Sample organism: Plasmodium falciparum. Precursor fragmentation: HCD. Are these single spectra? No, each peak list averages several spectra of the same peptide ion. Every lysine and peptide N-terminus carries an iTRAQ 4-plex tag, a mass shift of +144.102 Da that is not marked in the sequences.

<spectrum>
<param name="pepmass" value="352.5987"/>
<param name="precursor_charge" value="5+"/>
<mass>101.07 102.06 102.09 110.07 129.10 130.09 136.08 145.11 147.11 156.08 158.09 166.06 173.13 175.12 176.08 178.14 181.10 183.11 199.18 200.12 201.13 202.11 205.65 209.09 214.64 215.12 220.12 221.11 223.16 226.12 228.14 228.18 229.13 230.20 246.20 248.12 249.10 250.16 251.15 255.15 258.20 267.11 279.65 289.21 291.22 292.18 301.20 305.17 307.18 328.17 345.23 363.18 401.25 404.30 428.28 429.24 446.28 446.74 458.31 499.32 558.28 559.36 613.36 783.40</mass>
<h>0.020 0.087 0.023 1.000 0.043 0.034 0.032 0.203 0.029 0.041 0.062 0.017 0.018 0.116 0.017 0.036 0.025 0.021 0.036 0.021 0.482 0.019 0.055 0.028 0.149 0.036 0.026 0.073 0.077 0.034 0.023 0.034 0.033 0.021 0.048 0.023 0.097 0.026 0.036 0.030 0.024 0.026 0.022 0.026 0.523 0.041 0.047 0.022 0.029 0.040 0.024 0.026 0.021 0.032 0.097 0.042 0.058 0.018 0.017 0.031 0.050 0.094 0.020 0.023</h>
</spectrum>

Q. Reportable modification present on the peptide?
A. No, none.

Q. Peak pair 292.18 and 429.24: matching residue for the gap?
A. Measured gap 137.06 versus residue mass 137.06: a match to histidine (H).

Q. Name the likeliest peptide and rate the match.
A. {"FHEPQHIINAHK": 0.99}

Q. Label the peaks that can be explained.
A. y1 = 291.22; y2 = 428.28; y2(2+) = 214.64; y3 = 499.32; y3(2+) = 250.16; y4 = 613.36; y4(2+) = 307.18; b1 = 292.18; b2 = 429.24; b2(2+) = 215.12; b3 = 558.28; b3(2+) = 279.65; b4(2+) = 328.17; b5 = 783.40; HI-CO internal = 223.16; PQ internal = 226.12; IN internal = 228.14; HE-H2O internal = 249.10; HI internal = 251.15; HE internal = 267.11; PQH internal = 363.18; imm(Q) = 101.07; imm(E) = 102.06; imm(H) = 110.07; cleaved tag = 145.11

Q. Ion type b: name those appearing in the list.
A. b1, b2, b3, b4 and b5.

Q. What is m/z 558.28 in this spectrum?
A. m/z 558.28 is due to b3, that is, the first 3 residues (FHE), charge 1+.

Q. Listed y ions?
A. y1, y2, y3 and y4.